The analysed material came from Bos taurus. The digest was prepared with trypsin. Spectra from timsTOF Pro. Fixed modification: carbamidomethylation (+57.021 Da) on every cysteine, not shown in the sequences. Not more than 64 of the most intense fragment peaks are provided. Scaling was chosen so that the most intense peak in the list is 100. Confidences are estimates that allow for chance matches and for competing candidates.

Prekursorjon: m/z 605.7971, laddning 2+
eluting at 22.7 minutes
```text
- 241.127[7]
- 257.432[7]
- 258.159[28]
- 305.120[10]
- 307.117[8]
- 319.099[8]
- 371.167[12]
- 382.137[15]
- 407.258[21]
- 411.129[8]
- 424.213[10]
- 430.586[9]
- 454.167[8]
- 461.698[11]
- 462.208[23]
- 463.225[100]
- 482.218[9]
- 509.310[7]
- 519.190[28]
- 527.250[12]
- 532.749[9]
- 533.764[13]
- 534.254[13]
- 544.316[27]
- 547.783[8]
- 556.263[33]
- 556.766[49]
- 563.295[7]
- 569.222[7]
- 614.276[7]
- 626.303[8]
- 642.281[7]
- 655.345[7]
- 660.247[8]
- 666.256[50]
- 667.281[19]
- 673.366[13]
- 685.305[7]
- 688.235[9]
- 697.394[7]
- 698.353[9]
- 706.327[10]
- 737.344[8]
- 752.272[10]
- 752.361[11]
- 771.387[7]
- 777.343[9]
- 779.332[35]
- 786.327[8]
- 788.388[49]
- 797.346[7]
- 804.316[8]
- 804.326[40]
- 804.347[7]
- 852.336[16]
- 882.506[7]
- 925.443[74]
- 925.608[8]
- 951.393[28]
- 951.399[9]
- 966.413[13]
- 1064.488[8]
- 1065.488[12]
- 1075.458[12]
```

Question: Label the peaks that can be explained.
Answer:
| m/z | ion |
|---|---|
| 407.258 | y3 +FIK |
| 544.316 | y4 +H |
| 673.366 | y5 +E |
| 788.388 | y6 +D |
| 925.443 | y7 +H |
| 463.225 | y7(2+) |
| 556.263 | y8(2+) +W |
| 667.281 | b5 |
| 804.347 | b6 +H |
| 951.399 | b7 +F |
| 1064.488 | b8 +I |
| 532.749 | b8(2+) |
| 655.345 | y5-18 |
| 786.327 | b6-18 |
| 258.159 | a2 |
| 519.190 | int HDEH |

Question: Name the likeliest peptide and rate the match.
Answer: VWHDEHFIK
Match confidence: 99%

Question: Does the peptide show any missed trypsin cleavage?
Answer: Missed sites: 0.

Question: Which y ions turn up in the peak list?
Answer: y3, y4, y5, y6, y7 and y8.

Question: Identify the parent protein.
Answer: Transferrin receptor protein 1 (TFRC, A0AAA9U1C1), residues 225 to 233.